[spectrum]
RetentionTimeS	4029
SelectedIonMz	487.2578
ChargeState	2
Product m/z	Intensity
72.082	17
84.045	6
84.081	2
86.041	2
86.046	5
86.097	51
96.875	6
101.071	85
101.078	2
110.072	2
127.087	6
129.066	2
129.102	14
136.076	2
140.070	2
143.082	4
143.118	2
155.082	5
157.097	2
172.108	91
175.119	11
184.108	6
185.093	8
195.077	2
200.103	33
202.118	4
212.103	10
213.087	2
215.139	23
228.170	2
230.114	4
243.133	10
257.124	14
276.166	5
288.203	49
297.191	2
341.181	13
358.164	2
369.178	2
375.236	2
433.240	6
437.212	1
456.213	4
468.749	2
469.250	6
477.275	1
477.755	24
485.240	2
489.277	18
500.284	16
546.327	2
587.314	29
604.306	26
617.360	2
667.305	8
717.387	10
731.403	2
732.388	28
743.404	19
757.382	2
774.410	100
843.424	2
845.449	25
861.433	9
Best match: (cam)-AAGDEAKVR (possible, 60%)
Observed mass: 972.501 Da
Marked peaks: 72.082 = immonium V; 84.045 = immonium E-H2O; 84.081 = immonium K-NH3; 101.071 = a1; 129.066 = b1; 172.108 = a2; 175.119 = y1; 200.103 = b2; 228.170 = internal KV; 257.124 = b3; 717.387 = y6; 757.382 = y7-NH3; 774.410 = y7; 845.449 = y8

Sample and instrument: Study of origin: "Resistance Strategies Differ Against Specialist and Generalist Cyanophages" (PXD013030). Sample conditions: organism: Synechococcus; treatment: cyanophage infection. Cleaved with trypsin. Spectra were acquired by HCD fragmentation; the instrument was Q Exactive.